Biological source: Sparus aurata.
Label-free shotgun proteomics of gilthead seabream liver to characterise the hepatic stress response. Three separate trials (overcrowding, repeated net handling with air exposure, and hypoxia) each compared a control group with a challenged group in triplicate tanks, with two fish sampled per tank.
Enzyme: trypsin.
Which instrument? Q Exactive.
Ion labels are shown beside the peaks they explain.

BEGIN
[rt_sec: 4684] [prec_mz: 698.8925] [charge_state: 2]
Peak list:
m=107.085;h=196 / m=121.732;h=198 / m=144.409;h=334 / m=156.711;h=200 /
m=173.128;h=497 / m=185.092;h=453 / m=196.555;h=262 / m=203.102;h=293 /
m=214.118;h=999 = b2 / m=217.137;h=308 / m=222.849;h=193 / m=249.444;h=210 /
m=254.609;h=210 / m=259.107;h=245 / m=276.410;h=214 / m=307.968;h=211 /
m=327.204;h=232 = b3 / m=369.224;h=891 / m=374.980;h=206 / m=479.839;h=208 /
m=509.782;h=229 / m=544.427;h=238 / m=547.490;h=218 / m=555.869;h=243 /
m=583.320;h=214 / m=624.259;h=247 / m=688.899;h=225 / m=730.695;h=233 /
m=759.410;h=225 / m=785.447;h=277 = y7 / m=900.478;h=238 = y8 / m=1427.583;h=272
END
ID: VNIAVDLITSSHK (highly likely)
PTMs: none | Formula: C61H105N17O20 | Calculated mass: 1395.7722 Da | Error: -1.2 ppm | Explained intensity: 19% | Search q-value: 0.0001 | Species: Sparus aurata | Precursor neutral mass: 1395.770 Da | Residues whose order the peaks leave open: V1-N2, A4-V5, L7-K13